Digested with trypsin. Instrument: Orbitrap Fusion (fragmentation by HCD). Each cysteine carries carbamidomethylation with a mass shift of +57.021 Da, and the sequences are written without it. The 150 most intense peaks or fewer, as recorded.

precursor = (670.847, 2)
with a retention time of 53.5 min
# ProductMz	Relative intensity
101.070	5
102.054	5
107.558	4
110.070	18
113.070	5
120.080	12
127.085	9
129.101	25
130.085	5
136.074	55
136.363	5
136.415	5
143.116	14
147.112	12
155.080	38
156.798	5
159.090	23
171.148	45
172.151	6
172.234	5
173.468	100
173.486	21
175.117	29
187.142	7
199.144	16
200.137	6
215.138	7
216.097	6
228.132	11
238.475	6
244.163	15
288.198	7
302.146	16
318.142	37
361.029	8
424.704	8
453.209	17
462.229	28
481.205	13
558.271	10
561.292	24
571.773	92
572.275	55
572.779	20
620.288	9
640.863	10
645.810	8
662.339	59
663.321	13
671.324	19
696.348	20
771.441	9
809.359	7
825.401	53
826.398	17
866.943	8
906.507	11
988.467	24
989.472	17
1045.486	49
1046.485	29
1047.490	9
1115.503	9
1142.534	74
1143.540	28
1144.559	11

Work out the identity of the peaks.
y1 +R = 175.117; y4 +ATD = 462.229; y5 +V = 561.292; y6 +T = 662.339; y7 +Y = 825.401; y8 +Y = 988.467; y9 +G = 1045.486; y10 +P = 1142.534; y10++ = 571.773; b2 +VV = 199.144; a2 = 171.148; int(PG-CO) = 127.085; int(PG) = 155.080; int(PGY) = 318.142; int(PGYY) = 481.205; imm. Y = 136.074; a2 isotope = 172.151; y10++ isotope = 572.275; y10++ 2nd isotope = 572.779; y7 isotope = 826.398; y8 isotope = 989.472; y9 isotope = 1046.485; y9 2nd isotope = 1047.490; y10 isotope = 1143.540

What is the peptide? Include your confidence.
VVPGYYTVATDR
ID confidence: secure

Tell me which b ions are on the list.
b2.

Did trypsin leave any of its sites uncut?
Zero missed sites.

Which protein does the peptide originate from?
Integrin beta (ROHU_036626, A0A498N603), residues 886 to 897.

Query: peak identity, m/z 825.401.
The peak at m/z 825.401 is assigned to y7, which represents the last 7 residues (YTVATDR), charge 1+.